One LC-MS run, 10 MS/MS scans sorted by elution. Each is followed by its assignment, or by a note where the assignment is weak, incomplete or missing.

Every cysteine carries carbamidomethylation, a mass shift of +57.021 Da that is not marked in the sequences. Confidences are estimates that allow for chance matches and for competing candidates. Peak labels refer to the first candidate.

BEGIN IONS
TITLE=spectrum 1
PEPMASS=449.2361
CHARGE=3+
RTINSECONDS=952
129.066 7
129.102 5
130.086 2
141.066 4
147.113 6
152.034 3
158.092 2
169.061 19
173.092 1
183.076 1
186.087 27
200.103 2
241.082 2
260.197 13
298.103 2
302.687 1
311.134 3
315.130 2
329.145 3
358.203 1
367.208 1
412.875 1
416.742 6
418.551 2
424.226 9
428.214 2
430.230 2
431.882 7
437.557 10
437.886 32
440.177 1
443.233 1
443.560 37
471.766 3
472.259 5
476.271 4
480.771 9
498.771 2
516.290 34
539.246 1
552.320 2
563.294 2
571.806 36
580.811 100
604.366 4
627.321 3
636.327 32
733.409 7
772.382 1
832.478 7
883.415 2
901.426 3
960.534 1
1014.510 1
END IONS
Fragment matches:
m/z 147.11: y1 +K
m/z 260.20: y2 +L
m/z 476.27: y4 +SE
m/z 604.37: y5 +K
m/z 302.69: y5²⁺
m/z 733.41: y6 +E
m/z 367.21: y6²⁺
m/z 832.48: y7 +V
m/z 416.74: y7²⁺
m/z 960.53: y8 +Q
m/z 480.77: y8²⁺
m/z 516.29: y9²⁺ +A
m/z 580.81: y10²⁺ +E
m/z 430.23: y11³⁺ +Q
m/z 186.09: b2 +GQ
m/z 315.13: b3 +E
m/z 129.10: y1-H2O
m/z 130.09: y1-NH3
m/z 358.20: y6-H2O²⁺
m/z 471.77: y8-H2O²⁺
m/z 472.26: y8-NH3²⁺
m/z 571.81: y10-H2O²⁺
m/z 636.33: y11-NH3²⁺
m/z 169.06: b2-NH3
m/z 298.10: b3-NH3
m/z 158.09: a2
m/z 443.23: prec-H2O³⁺
m/z 443.56: prec-NH3³⁺
m/z 200.10: internal AQ
m/z 311.13: internal QEA-H2O
m/z 329.15: internal QEA
m/z 428.21: internal EAQV
Interpretation: GQEAQVEKSELK
Confidence in the match: very high
Close rivals: none
Calculated monoisotopic mass: 1344.6885 Da | Explained intensity: 80% | Bond coverage: 10 of 11

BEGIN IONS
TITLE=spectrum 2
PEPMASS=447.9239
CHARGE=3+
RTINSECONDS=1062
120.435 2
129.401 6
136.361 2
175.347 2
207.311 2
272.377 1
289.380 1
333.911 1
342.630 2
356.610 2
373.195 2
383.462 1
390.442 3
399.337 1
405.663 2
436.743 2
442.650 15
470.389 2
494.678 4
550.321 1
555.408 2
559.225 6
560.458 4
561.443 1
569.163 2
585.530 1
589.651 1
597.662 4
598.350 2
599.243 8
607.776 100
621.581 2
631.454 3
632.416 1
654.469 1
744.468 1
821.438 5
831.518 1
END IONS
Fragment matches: none
Interpretation: KPERSIAGLTNR
Confidence in the match: low
Close rivals: none

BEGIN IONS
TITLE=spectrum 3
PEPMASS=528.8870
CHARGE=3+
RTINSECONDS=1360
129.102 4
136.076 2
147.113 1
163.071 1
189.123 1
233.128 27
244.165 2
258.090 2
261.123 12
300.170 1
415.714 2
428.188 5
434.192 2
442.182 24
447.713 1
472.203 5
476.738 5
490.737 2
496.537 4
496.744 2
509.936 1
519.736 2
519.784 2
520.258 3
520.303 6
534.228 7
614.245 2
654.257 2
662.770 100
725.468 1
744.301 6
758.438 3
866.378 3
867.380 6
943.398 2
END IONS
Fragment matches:
m/z 428.19: y6²⁺
m/z 534.23: y8²⁺ +PD
m/z 614.25: y9²⁺ +C
m/z 662.77: y10²⁺ +P
m/z 442.18: y10³⁺
m/z 744.30: y11²⁺ +Y
m/z 496.54: y11³⁺
m/z 261.12: b2 +PY
m/z 654.26: y10-NH3²⁺
m/z 233.13: a2
m/z 258.09: internal PC
m/z 136.08: imm(Y)
Interpretation: PYPCPDCGRCFR
Confidence in the match: high
Close rivals: none
Calculated monoisotopic mass: 1583.6432 Da | Explained intensity: 77% | Bond coverage: 5 of 11

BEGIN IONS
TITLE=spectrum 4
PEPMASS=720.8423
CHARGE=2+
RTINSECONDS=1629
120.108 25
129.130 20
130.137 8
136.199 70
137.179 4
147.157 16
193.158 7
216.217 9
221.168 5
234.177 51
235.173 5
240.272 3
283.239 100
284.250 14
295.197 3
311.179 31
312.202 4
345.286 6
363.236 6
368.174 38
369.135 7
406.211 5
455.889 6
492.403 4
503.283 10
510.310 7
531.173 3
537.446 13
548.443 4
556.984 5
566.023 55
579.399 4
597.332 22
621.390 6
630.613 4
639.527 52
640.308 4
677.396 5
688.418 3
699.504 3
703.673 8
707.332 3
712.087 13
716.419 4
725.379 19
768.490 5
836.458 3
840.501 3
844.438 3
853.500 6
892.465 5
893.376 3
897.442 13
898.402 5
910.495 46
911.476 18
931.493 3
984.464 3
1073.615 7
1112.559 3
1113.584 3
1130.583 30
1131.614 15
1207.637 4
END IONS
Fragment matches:
m/z 725.38: y6
m/z 892.47: y8-H2O
m/z 1112.56: y10-H2O
Interpretation: YFGYGQKSFESK
Confidence in the match: low
Close rivals: none

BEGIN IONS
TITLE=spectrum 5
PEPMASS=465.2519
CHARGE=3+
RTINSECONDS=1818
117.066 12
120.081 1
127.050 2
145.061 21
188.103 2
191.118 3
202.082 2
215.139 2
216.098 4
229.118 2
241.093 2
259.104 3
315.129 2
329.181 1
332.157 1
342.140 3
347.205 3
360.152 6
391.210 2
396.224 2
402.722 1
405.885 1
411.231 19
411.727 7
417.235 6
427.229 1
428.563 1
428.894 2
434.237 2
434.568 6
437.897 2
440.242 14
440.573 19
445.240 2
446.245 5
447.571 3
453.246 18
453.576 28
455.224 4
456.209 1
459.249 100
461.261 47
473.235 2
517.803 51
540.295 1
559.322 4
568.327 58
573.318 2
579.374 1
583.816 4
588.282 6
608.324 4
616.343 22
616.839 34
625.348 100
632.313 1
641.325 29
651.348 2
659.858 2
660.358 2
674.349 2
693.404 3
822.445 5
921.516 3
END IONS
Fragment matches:
m/z 693.40: y5
m/z 347.21: y5²⁺
m/z 822.45: y6 +E
m/z 411.73: y6²⁺
m/z 921.52: y7 +V
m/z 461.26: y7²⁺
m/z 517.80: y8²⁺ +L
m/z 568.33: y9²⁺ +T
m/z 625.35: y10²⁺ +N
m/z 417.24: y10³⁺
m/z 446.25: y11³⁺ +S
m/z 145.06: b2 +GS
m/z 259.10: b3 +N
m/z 360.15: b4 +T
m/z 473.24: b5 +L
m/z 402.72: y6-H2O²⁺
m/z 559.32: y9-H2O²⁺
m/z 616.34: y10-H2O²⁺
m/z 616.84: y10-NH3²⁺
m/z 659.86: y11-H2O²⁺
m/z 660.36: y11-NH3²⁺
m/z 127.05: b2-H2O
m/z 241.09: b3-H2O
m/z 342.14: b4-H2O
m/z 455.22: b5-H2O
m/z 456.21: b5-NH3
m/z 117.07: a2
m/z 332.16: a4
m/z 445.24: a5
m/z 459.25: prec-H2O³⁺
m/z 188.10: internal NT-CO
m/z 202.08: internal SN
m/z 215.14: internal TL
m/z 216.10: internal NT
m/z 229.12: internal VE
m/z 329.18: internal NTL
Interpretation: GSNTLVENLYRK
Confidence in the match: very high
Close rivals: none
Calculated monoisotopic mass: 1392.7361 Da | Explained intensity: 74% | Bond coverage: 7 of 11

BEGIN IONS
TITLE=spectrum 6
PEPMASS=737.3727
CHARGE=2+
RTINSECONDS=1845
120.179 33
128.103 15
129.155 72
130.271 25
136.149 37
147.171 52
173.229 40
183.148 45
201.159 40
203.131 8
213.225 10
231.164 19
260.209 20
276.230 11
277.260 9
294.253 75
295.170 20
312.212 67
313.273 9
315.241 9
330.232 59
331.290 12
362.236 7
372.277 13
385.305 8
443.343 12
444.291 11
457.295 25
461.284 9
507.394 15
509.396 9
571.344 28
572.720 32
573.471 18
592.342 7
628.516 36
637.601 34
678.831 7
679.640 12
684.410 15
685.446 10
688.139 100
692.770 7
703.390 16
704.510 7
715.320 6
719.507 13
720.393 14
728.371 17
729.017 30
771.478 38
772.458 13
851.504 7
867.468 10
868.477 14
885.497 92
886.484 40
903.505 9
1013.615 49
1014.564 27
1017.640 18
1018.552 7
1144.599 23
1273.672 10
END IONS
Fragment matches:
m/z 1144.60: y9
m/z 678.83: y11-H2O²⁺
m/z 728.37: prec-H2O²⁺
Interpretation: VTEMKNSLNYFK
Confidence in the match: low
Close rivals: none

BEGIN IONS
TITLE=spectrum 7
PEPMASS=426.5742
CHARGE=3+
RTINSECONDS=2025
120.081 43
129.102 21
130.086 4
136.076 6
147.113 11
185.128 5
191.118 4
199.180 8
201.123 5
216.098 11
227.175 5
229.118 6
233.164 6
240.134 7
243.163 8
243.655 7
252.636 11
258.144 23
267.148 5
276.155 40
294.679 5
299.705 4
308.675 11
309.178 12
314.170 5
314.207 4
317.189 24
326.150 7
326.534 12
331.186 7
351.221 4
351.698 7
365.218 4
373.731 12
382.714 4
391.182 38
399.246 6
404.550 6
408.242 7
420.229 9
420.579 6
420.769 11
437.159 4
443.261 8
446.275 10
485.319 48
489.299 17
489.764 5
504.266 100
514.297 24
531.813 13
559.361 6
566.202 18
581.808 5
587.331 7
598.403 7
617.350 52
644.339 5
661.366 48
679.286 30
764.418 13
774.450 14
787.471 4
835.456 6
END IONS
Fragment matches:
m/z 147.11: y1 +K
m/z 276.16: y2 +E
m/z 391.18: y3 +D
m/z 504.27: y4 +L
m/z 252.64: y4²⁺
m/z 617.35: y5 +L
m/z 309.18: y5²⁺
m/z 764.42: y6 +F
m/z 382.71: y6²⁺
m/z 835.46: y7 +A
m/z 531.81: y9²⁺ +KV
m/z 216.10: b2 +SQ
m/z 443.26: b4 +KV
m/z 514.30: b5 +A
m/z 661.37: b6 +F
m/z 331.19: b6²⁺
m/z 774.45: b7 +L
m/z 129.10: y1-H2O
m/z 130.09: y1-NH3
m/z 258.14: y2-H2O
m/z 587.33: y10-NH3²⁺
m/z 644.34: b6-NH3
m/z 199.18: internal LL-CO
m/z 201.12: internal LD-CO
m/z 227.18: internal LL
m/z 229.12: internal LD
m/z 446.28: internal KVAF
m/z 120.08: imm(F)
Interpretation: SQKVAFLLDEK
Confidence in the match: very high
Close rivals: none
Calculated monoisotopic mass: 1276.7027 Da | Explained intensity: 62% | Bond coverage: 8 of 10

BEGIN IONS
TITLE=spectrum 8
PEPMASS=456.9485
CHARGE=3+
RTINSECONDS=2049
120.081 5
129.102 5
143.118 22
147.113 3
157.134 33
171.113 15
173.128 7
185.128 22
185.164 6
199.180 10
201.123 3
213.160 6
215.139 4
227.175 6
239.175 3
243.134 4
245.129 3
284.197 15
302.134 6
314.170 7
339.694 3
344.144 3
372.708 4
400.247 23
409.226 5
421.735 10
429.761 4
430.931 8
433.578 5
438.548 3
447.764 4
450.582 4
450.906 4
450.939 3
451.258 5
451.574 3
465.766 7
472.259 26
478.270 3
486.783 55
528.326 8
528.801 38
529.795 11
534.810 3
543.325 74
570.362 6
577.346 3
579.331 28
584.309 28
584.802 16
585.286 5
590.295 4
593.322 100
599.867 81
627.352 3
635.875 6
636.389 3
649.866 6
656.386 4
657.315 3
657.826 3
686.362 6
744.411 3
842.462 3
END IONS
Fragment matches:
m/z 429.76: y7²⁺
m/z 486.78: y8²⁺ +N
m/z 543.33: y9²⁺ +I
m/z 599.87: y10²⁺ +L
m/z 400.25: y10³⁺
m/z 171.11: b2 +GL
m/z 284.20: b3 +L
m/z 478.27: y8-NH3²⁺
m/z 534.81: y9-NH3²⁺
m/z 143.12: a2
Interpretation: GLLINQQSVKLR
Confidence in the match: high
Close rivals: none
Calculated monoisotopic mass: 1367.8249 Da | Explained intensity: 36% | Bond coverage: 4 of 11

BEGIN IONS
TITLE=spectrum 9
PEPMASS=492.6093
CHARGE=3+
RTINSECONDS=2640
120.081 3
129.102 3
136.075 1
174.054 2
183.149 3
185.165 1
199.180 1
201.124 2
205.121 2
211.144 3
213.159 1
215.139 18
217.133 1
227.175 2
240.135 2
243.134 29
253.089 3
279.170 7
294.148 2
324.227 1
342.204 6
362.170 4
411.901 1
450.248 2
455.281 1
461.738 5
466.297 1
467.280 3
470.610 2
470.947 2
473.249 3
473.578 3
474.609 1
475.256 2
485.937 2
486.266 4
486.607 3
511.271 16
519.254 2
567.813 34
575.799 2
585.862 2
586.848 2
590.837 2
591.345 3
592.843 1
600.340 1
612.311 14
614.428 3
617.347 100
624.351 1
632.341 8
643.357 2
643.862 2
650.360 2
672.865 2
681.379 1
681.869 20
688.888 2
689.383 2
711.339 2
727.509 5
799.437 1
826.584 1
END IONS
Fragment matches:
m/z 461.74: y7²⁺
m/z 511.27: y8²⁺ +V
m/z 567.81: y9²⁺ +L
m/z 617.35: y10²⁺ +V
m/z 411.90: y10³⁺
m/z 681.87: y11²⁺ +E
m/z 243.13: b2 +LE
m/z 342.20: b3 +V
m/z 672.87: y11-H2O²⁺
m/z 215.14: a2
m/z 486.61: prec-H2O³⁺
m/z 185.17: internal VL-CO
m/z 213.16: internal VL
m/z 120.08: imm(F)
Interpretation: LEVLVNFMRAQR
Confidence in the match: high
Close rivals: none
Calculated monoisotopic mass: 1474.8079 Da | Explained intensity: 65% | Bond coverage: 5 of 11

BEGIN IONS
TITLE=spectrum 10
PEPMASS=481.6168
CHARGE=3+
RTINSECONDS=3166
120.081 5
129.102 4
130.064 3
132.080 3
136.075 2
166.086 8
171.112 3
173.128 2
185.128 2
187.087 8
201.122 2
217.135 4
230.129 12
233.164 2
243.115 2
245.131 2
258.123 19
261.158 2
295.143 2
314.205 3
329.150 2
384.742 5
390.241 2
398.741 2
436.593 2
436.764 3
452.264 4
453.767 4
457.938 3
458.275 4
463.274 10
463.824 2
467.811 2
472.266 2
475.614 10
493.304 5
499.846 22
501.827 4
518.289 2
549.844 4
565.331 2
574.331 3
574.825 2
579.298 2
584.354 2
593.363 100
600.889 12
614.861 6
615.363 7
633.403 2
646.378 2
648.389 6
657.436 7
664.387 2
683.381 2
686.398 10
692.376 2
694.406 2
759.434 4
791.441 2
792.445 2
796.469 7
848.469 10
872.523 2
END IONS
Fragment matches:
m/z 759.43: y6
m/z 872.52: y7 +L
m/z 436.76: y7²⁺
m/z 493.30: y8²⁺ +L
m/z 549.84: y9²⁺ +L
m/z 593.36: y10²⁺ +S
m/z 686.40: y11²⁺ +W
m/z 457.94: y11³⁺
m/z 258.12: b2 +AW
m/z 129.10: y1-H2O
m/z 584.35: y10-H2O²⁺
m/z 230.13: a2
m/z 475.61: prec-H2O³⁺
m/z 173.13: internal SL-CO
m/z 201.12: internal SL
m/z 314.21: internal SLL
m/z 458.28: y11³⁺ iso1
Interpretation: AWSLLLDIDRIK
Confidence in the match: very high
Close rivals: none
Calculated monoisotopic mass: 1441.8293 Da | Explained intensity: 50% | Bond coverage: 6 of 11

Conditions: Sample conditions: run type: standard. The fragments were produced by HCD. The peptides are synthetic standards.